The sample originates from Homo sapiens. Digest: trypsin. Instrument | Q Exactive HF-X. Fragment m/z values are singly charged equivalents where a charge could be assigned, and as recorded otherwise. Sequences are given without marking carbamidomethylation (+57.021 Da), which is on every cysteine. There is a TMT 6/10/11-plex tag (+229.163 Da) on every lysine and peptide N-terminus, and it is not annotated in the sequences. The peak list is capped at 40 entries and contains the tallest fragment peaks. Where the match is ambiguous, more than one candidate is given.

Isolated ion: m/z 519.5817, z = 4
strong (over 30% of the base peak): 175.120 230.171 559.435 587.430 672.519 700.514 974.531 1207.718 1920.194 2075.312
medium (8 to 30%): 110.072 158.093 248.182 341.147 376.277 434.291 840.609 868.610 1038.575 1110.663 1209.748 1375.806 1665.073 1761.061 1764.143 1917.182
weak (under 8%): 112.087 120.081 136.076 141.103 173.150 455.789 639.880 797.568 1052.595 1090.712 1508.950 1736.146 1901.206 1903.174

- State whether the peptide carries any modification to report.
  No.

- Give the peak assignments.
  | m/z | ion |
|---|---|
| 110.072 | immonium H |
| 112.087 | immonium R-NH3 |
| 158.093 | y1-NH3+ |
| 175.120 | y1+ |
| 230.171 | intact tag |
| 341.147 | int(PGAD) |
| 434.291 | y5++ |
| 559.435 | a1+ |
| 587.430 | b1+ |
| 639.880 | y10++ |
| 672.519 | a2+ |
| 700.514 | b2+ |
| 797.568 | b3+ |
| 840.609 | a4+ |
| 868.610 | b4+ |
| 1110.663 | y8+ |
| 1207.718 | y9+ |
| 1375.806 | y11+ |
| 1665.073 | b10+ |
| 1736.146 | a11+ |
| 1764.143 | b11+ |
| 1901.206 | b12+ |
| 2075.312 | precursor+ |

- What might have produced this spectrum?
  KLPAPGADVKVHR
Confidence: confident